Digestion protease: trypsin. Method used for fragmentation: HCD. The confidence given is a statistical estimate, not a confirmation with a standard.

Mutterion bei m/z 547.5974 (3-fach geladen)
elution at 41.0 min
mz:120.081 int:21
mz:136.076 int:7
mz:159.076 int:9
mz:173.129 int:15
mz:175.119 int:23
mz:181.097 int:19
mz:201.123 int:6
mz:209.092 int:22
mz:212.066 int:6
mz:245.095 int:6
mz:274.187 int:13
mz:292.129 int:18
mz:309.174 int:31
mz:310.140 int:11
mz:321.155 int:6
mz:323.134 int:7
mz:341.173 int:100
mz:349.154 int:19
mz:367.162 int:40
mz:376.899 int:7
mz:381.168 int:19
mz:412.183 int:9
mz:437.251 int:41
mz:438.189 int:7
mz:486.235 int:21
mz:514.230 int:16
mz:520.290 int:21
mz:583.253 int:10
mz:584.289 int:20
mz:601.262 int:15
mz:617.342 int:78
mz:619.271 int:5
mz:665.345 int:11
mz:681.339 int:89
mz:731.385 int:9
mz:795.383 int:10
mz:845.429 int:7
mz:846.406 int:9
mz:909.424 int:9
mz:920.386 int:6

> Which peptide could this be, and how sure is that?
EPTGFSLNNPM[Oxidation]YVR
Reliability: secure
Runners-up: none

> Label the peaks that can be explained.
120.081  imm F
136.076  imm Y
159.076  internal TG
173.129  internal SL-CO
175.119  y1
201.123  internal SL
209.092  b2-H2O
245.095  internal PM[Oxidation]
274.187  y2
292.129  internal GFS
309.174  y5-CH4SO++
310.140  b3-H2O
341.173  y5++
367.162  b4-H2O
437.251  y3
514.230  b5-H2O
520.290  y4-CH4SO
584.289  y4
601.262  b6-H2O
617.342  y5-CH4SO
619.271  b6
681.339  y5
731.385  y6-CH4SO
795.383  y6
845.429  y7-CH4SO
846.406  b8
909.424  y7

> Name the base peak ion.
m/z 341.173 is labelled y5++, which refers to the last 5 residues (PMYVR), charge 2+.